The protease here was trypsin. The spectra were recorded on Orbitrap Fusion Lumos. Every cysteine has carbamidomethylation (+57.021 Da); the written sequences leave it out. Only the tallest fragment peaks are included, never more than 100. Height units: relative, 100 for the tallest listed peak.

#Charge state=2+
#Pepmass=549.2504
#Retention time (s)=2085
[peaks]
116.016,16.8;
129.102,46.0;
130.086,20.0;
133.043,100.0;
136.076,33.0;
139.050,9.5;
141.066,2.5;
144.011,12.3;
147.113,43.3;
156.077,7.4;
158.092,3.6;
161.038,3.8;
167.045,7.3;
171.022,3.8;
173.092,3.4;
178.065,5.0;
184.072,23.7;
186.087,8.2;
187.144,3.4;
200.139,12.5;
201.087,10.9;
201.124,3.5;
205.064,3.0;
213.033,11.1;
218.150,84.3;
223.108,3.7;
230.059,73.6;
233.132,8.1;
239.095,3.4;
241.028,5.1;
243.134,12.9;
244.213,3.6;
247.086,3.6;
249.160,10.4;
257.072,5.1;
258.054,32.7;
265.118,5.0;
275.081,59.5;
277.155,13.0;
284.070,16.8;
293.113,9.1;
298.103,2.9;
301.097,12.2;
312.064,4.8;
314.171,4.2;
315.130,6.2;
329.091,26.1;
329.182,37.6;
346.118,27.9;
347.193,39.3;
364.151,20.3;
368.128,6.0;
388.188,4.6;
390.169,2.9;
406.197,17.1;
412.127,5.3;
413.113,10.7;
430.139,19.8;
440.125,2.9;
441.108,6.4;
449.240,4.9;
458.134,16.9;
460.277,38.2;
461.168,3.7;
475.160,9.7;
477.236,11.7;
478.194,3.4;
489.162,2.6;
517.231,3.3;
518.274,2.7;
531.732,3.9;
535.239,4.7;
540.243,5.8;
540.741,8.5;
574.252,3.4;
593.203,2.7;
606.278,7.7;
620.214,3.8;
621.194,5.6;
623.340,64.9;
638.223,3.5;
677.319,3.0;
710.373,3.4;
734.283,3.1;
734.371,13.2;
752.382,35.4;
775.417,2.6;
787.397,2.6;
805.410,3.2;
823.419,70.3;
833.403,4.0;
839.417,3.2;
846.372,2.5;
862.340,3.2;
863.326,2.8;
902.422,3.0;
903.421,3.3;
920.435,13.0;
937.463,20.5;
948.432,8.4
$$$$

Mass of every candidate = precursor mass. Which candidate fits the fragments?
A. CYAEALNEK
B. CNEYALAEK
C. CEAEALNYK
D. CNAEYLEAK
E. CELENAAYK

Candidate D, CNAEYLEAK. Matched b and y ions per candidate: 2 for A, 7 for B, 2 for C, 12 for D and 2 for E.

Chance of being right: 0.99
Peak identities: y1 147.11 | y2 218.15 | y3 347.19 | y4 460.28 | y5 623.34 | y6 752.38 | y7 823.42 | y8 937.46 | b2 275.08 | b3 346.12 | b4 475.16 | b5 638.22 | y1-H2O 129.10 | y1-NH3 130.09 | y2-H2O 200.14 | y2-NH3 201.12 | y3-H2O 329.18 | y6-H2O 734.37 | y7-H2O 805.41 | y8-NH3 920.44 | b2-H2O 257.07 | b2-NH3 258.05 | b3-NH3 329.09 | b4-NH3 458.13 | b5-H2O 620.21 | b5-NH3 621.19 | b6-NH3 734.28 | b7-H2O 862.34 | b7-NH3 863.33 | a1 133.04 | a2 247.09 | precursor-H2O++ 540.24 | precursor-NH3++ 540.74 | int. NA-CO 158.09 | int. AE-CO 173.09 | int. NA 186.09 | int. AE 201.09 | int. LE 243.13 | int. YL-CO 249.16 | int. EY-CO 265.12 | int. YL 277.16 | int. EY 293.11 | int. LEA 314.17 | int. NAE 315.13 | int. AEY 364.15 | int. EYL-H2O 388.19 | int. EYL 406.20 | int. AEYL 477.24 | int. NAEY 478.19 | int. EYLE 535.24 | Y immonium 136.08